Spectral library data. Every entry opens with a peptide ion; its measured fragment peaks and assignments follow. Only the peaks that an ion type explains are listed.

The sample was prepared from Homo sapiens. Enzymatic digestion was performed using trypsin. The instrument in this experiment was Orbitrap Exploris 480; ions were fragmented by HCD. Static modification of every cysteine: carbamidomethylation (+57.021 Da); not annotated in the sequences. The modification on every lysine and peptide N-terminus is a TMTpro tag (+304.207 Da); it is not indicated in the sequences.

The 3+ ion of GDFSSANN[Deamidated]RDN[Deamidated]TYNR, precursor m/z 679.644
productMz = 112.087; abundance = 7; annotation = imm. R-NH3
productMz = 120.080; abundance = 13; annotation = imm. F
productMz = 136.075; abundance = 13; annotation = imm. Y
productMz = 158.092; abundance = 6; annotation = y1-NH3
productMz = 175.118; abundance = 34; annotation = y1
productMz = 272.135; abundance = 15; annotation = y2-NH3
productMz = 289.161; abundance = 12; annotation = y2
productMz = 305.214; abundance = 3; annotation = tag ion
productMz = 362.235; abundance = 3; annotation = b1
productMz = 387.161; abundance = 5; annotation = internal-N[Deamidated]RD
productMz = 435.197; abundance = 3; annotation = y3-NH3
productMz = 452.224; abundance = 6; annotation = y3
productMz = 470.216; abundance = 15; annotation = y7++
productMz = 477.262; abundance = 19; annotation = b2
productMz = 535.261; abundance = 2; annotation = y4-H2O
productMz = 536.245; abundance = 6; annotation = y4-NH3
productMz = 553.272; abundance = 100; annotation = y4
productMz = 624.331; abundance = 8; annotation = b3
productMz = 627.803; abundance = 2; annotation = b9++
productMz = 650.288; abundance = 7; annotation = y5-H2O
productMz = 651.271; abundance = 6; annotation = y5-NH3
productMz = 663.787; abundance = 2; annotation = y11++
productMz = 668.298; abundance = 36; annotation = y5
productMz = 673.640; abundance = 7; annotation = p-H2O+++
productMz = 685.317; abundance = 9; annotation = b10++
productMz = 693.351; abundance = 5; annotation = b4-H2O
productMz = 711.362; abundance = 7; annotation = b4
productMz = 742.831; abundance = 32; annotation = b11++
productMz = 765.315; abundance = 4; annotation = y6-H2O
productMz = 771.828; abundance = 2; annotation = y13-H2O++
productMz = 772.323; abundance = 4; annotation = y13-NH3++
productMz = 780.383; abundance = 6; annotation = b5-H2O
productMz = 780.835; abundance = 33; annotation = y13++
productMz = 783.325; abundance = 9; annotation = y6
productMz = 784.352; abundance = 3; annotation = b12-H2O++
productMz = 793.355; abundance = 7; annotation = b12++
productMz = 798.393; abundance = 6; annotation = b5
productMz = 869.431; abundance = 3; annotation = b6
productMz = 874.884; abundance = 2; annotation = b13++
productMz = 922.401; abundance = 4; annotation = y7-NH3
productMz = 983.476; abundance = 2; annotation = b7
productMz = 1037.426; abundance = 4; annotation = y8-NH3
productMz = 1098.500; abundance = 6; annotation = b8
productMz = 1151.468; abundance = 5; annotation = y9-NH3
productMz = 1222.511; abundance = 3; annotation = y10-NH3
productMz = 1309.532; abundance = 3; annotation = y11-NH3
productMz = 1396.569; abundance = 3; annotation = y12-NH3
P(correct): 0.99

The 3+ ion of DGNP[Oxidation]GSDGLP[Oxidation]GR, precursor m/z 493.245
productMz = 112.087; abundance = 8; annotation = imm. R-NH3
productMz = 158.092; abundance = 13; annotation = y1-NH3
productMz = 173.097; abundance = 10; annotation = y3++
productMz = 175.119; abundance = 54; annotation = y1
productMz = 232.140; abundance = 5; annotation = y2
productMz = 240.097; abundance = 5; annotation = internal-P[Oxidation]GS-H2O
productMz = 258.108; abundance = 15; annotation = internal-P[Oxidation]GS
productMz = 305.214; abundance = 35; annotation = tag ion
productMz = 328.161; abundance = 39; annotation = y3-NH3
productMz = 345.188; abundance = 73; annotation = y3
productMz = 373.134; abundance = 6; annotation = internal-P[Oxidation]GSD
productMz = 392.246; abundance = 5; annotation = a1
productMz = 420.241; abundance = 18; annotation = b1
productMz = 435.208; abundance = 8; annotation = y9-H2O++
productMz = 444.214; abundance = 7; annotation = y9++
productMz = 449.267; abundance = 17; annotation = a2
productMz = 458.272; abundance = 13; annotation = y4
productMz = 477.262; abundance = 25; annotation = b2
productMz = 515.292; abundance = 100; annotation = y5
productMz = 612.309; abundance = 5; annotation = y6-H2O
productMz = 613.293; abundance = 9; annotation = y6-NH3
productMz = 630.319; abundance = 66; annotation = y6
productMz = 699.340; abundance = 7; annotation = y7-H2O
productMz = 717.352; abundance = 30; annotation = y7
productMz = 756.363; abundance = 18; annotation = y8-H2O
productMz = 774.372; abundance = 25; annotation = y8
productMz = 869.407; abundance = 5; annotation = y9-H2O
productMz = 887.420; abundance = 5; annotation = y9
P(correct): 0.90

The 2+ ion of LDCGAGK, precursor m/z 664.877
productMz = 305.214; abundance = 80; annotation = tag ion
productMz = 390.303; abundance = 50; annotation = a1
productMz = 418.298; abundance = 70; annotation = b1
productMz = 451.320; abundance = 36; annotation = y1
productMz = 508.340; abundance = 71; annotation = y2
productMz = 533.325; abundance = 100; annotation = b2
productMz = 619.373; abundance = 12; annotation = y4-NH3
productMz = 636.399; abundance = 26; annotation = y4
productMz = 656.364; abundance = 15; annotation = p-NH3++
productMz = 693.354; abundance = 27; annotation = b3
productMz = 779.402; abundance = 6; annotation = y5-NH3
productMz = 793.419; abundance = 17; annotation = a5
productMz = 796.429; abundance = 92; annotation = y5
productMz = 821.413; abundance = 46; annotation = b5
productMz = 878.433; abundance = 27; annotation = b6
productMz = 894.427; abundance = 8; annotation = y6-NH3
productMz = 911.456; abundance = 88; annotation = y6
P(correct): 0.95